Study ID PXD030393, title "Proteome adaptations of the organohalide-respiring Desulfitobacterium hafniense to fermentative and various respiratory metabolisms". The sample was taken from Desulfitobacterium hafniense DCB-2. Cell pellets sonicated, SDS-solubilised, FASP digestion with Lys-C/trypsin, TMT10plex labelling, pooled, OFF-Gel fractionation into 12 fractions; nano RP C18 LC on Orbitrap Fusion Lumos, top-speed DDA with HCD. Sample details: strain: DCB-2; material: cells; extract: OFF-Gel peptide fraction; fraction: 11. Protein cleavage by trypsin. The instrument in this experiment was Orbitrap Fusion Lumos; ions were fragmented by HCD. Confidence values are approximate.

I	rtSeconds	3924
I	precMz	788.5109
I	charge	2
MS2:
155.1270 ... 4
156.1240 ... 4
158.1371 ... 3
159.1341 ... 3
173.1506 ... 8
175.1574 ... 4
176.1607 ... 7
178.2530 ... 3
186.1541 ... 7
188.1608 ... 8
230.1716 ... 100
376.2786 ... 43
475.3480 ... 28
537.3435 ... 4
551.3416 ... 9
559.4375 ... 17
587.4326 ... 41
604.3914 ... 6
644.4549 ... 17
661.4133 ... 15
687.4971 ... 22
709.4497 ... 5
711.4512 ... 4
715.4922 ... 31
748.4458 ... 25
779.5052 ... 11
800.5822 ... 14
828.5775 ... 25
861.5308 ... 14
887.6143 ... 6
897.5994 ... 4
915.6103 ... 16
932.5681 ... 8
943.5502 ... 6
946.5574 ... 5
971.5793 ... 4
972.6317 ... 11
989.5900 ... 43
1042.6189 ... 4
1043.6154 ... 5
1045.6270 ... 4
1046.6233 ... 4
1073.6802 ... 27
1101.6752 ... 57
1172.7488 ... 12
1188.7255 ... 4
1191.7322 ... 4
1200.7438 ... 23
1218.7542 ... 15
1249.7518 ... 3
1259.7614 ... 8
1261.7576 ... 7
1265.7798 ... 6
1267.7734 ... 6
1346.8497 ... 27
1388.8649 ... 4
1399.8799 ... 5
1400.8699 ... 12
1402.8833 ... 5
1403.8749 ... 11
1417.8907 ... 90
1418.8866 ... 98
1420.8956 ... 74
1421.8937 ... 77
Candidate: (+229.16)-K(+229.16)GALSGEVK(+229.16), confident
PTMs: a TMT 6/10/11-plex tag on the N-terminus, a TMT 6/10/11-plex tag on K1 and a TMT 6/10/11-plex tag on K9 | Chemical formula: C62[13C]12H129N14[15N]3O19 | Calculated mass: 1574.9964 Da | Precursor mass error: +6.9 ppm | Share of listed intensity explained: 53% | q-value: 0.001 | Observed mass: 1575.007 Da
Peak annotations: 230.1716 cleaved tag; 376.2786 y1; 475.3480 y2; 551.3416 b7^2; 559.4375 a1; 587.4326 b1; 604.3914 y3; 644.4549 b2; 661.4133 y4; 687.4971 a3; 715.4922 b3; 748.4458 y5; 779.5052 precursor-H2O^2; 800.5822 a4; 828.5775 b4; 861.5308 y6; 887.6143 a5; 897.5994 b5-H2O; 915.6103 b5; 932.5681 y7; 971.5793 y8-H2O; 972.6317 b6; 989.5900 y8; 1073.6802 a7; 1101.6752 b7; 1172.7488 a8; 1200.7438 b8